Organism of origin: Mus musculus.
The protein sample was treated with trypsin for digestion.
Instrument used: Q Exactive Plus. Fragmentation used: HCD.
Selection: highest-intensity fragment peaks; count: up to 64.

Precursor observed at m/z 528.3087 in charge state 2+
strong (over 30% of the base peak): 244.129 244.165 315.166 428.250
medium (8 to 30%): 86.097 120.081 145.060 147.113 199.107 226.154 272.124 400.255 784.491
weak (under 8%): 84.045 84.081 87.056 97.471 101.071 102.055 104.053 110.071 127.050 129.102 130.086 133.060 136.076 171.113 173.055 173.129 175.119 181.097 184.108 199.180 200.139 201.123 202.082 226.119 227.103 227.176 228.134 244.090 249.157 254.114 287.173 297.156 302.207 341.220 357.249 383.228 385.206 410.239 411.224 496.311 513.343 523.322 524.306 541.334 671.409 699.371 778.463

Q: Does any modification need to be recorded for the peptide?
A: Yes. The peptide carries the following: carbamidomethylation on the N-terminus.

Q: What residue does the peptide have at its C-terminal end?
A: K (lysine).

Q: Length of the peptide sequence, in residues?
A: Residues: 9.

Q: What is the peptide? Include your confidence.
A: (cam)-DVLSNLIPK (85%)

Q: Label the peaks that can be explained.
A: 84.081 (K-NH3 immonium), 86.097 (L/I immonium), 87.056 (N immonium), 129.102 (y1-H2O+), 130.086 (y1-NH3+), 145.060 (a1+), 147.113 (y1+), 173.055 (b1+), 173.129 (internal LS-CO), 199.180 (internal LI-CO), 200.139 (internal NL-CO), 201.123 (internal LS), 202.082 (internal SN), 226.154 (y2-H2O+), 227.176 (internal LI), 228.134 (internal NL), 244.129 (a2+), 244.165 (y2+), 254.114 (b2-H2O+), 272.124 (b2+), 297.156 (internal LSN-H2O), 315.166 (internal LSN), 341.220 (internal NLI), 357.249 (y3+), 385.206 (b3+), 428.250 (internal LSNL), 671.409 (y6+), 699.371 (b6+), 784.491 (y7+)

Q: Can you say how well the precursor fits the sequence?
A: A theoretical m/z of 528.3084 puts the error at +0.6 ppm.